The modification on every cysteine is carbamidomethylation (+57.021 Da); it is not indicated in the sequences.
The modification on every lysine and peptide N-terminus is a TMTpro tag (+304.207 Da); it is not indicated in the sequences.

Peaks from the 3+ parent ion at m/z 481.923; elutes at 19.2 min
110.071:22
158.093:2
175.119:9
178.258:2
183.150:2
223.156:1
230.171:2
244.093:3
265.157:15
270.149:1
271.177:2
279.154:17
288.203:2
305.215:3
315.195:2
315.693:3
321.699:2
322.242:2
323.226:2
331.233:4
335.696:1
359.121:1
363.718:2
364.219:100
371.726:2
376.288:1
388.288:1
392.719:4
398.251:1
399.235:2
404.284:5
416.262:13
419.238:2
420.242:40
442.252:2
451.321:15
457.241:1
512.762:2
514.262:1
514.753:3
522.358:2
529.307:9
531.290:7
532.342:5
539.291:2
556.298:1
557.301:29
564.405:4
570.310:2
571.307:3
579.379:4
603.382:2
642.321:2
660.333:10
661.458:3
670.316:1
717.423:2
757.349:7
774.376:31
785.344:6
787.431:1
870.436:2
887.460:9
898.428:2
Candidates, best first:
- DHLNEDQLR | 0.99
PTMs: only the fixed ones
Chemical formula: C54[13C]7H99N17[15N]2O21
Theoretical neutral mass: 1442.7438 Da
Intensity explained: 54%
Backbone bonds with an ion: 8 of 8
Protein match: Troponin T, cardiac muscle (Tnnt2, P50752)
Residues: 235-243
Termini: one end was not made by the enzyme
Order not shown by the fragments: none
Ion assignments: 420.242: b1; 774.376: y6; 557.301: b2; 110.071: immonium H; 279.154: b2 2+; 416.262: y3; 660.333: y5; 175.119: y1; 887.460: y7; 529.307: a2; 531.290: y4; 757.349: y6-NH3; 392.719: b4 2+; 305.215: whole tag; 244.093: NE internal; 514.753: b6 2+; 642.321: y5-H2O; 539.291: b2-H2O; 158.093: y1-NH3; 288.203: y2; 399.235: y3-NH3; 271.177: y2-NH3; 870.436: y7-NH3; 512.762: y8 2+; 335.696: b3 2+; 270.149: b2-H2O 2+; 359.121: NED internal; 398.251: y3-H2O; 514.262: y4-NH3; 457.241: b5 2+

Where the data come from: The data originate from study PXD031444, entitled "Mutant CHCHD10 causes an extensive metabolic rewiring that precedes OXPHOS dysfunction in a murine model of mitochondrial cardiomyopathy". The sample was sourced from Mus musculus. The proteins were cleaved with trypsin. For these measurements the instrument was Orbitrap Fusion Lumos and fragmentation was done by HCD.